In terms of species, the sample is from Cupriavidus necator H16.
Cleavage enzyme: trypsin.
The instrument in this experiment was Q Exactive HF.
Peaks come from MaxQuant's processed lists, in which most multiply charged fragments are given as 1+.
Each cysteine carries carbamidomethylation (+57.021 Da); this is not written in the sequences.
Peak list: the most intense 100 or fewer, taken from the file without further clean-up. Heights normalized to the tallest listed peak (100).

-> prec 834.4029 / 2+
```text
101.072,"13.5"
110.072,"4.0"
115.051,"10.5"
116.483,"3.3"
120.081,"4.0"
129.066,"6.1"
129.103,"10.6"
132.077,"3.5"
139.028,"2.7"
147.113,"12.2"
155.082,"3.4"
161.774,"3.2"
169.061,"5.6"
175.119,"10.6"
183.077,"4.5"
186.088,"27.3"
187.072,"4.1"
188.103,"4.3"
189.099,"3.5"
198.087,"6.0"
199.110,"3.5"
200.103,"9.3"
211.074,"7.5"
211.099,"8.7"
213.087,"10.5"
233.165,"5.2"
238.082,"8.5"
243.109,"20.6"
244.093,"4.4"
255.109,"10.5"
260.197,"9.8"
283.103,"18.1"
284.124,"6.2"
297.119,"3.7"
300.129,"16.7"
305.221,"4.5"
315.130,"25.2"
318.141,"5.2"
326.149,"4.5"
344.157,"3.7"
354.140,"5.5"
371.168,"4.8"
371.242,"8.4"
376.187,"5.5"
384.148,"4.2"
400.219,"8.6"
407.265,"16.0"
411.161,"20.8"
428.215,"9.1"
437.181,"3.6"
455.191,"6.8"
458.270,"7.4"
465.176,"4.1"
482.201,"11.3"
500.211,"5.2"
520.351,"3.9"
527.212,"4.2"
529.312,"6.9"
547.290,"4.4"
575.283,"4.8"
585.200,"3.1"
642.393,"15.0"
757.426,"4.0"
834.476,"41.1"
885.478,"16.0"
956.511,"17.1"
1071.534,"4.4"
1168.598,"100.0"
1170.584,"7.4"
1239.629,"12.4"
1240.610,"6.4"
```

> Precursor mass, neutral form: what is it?
Neutral mass = 2 × (m/z − 1.00728) = 1666.791 Da.

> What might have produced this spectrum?
EGGGQAPDAGADLASPVR (confidence 0.99)

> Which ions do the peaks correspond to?
1168.598: y12, 186.088: int(GQ), 315.130: int(DAGA), 411.161: b5-18, 243.109: int(GGQ), 283.103: b4-18, 956.511: y10, 300.129: int(GGGQ), 885.478: y9, 642.393: y6, 101.072: imm Q, 1239.629: y13, 482.201: b6-18, 175.119: y1, 115.051: int(GG), 213.087: int(PD), 200.103: int(QA), 371.242: y3, 458.270: y4, 529.312: y5, 284.124: int(APD), 129.066: int(AG), 169.061: b2-18, 500.211: b6, 244.093: b3, 1071.534: y11, 527.212: int(PDAGAD), 187.072: b2, 757.426: y7

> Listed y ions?
y1, y3, y4, y5, y6, y7, y9, y10, y11, y12 and y13.

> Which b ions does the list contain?
b2, b3 and b6.